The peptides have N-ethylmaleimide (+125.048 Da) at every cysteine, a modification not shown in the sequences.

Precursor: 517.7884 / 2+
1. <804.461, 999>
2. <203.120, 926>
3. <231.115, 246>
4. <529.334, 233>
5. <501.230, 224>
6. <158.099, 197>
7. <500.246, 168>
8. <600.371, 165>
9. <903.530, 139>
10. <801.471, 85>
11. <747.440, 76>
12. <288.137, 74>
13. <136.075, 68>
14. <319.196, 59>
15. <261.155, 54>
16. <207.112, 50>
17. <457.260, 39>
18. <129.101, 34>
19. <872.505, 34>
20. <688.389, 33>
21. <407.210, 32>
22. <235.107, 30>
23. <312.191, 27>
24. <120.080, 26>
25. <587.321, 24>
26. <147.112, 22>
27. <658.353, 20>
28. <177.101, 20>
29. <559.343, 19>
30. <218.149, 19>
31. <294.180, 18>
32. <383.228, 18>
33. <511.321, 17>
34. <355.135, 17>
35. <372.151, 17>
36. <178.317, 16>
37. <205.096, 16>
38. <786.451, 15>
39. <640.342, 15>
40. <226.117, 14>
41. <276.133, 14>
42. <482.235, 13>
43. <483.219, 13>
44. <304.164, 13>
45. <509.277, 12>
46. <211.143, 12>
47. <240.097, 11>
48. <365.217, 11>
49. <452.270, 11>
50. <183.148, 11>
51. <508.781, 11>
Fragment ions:
120.08 → Imm-F
129.10 → y1-H2O
147.11 → y1
177.10 → int. GF-CO
183.15 → int. PL-CO
203.12 → a2
205.10 → int. GF
211.14 → int. PL
218.15 → y2
231.12 → b2
276.13 → int. GFA
288.14 → b3
294.18 → int. PLT-H2O
304.16 → int. VGF
312.19 → int. PLT
319.20 → y3
365.22 → y7-H2O++
383.23 → int. APLT
452.27 → y9++
508.78 → parent-H2O++
509.28 → parent-NH3++
511.32 → y5-H2O
529.33 → y5
600.37 → y6
747.44 → y7
786.45 → y8-H2O
804.46 → y8
903.53 → y9
Candidate peptides: {"MVGFAPLTAK": "99%"}
Elemental formula: C48H79N11O12S; Monoisotopic mass: 1033.5630 Da; Mass error: -0.8 ppm; Share of listed intensity explained: 73%; Bond coverage: 8 of 9; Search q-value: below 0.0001; Neutral mass: 1033.562 Da; Order not shown by the fragments: P6-L7

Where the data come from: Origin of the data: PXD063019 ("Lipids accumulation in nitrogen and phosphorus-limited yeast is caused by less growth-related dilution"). Species listed for the study: Yarrowia lipolytica and Rhodotorula toruloides. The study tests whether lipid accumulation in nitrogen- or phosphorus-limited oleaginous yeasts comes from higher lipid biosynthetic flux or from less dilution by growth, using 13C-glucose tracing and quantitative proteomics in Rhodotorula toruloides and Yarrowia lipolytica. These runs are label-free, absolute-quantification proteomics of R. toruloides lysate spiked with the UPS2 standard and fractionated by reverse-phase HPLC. The peptides result from digestion with trypsin. Fragmentation was done with HCD.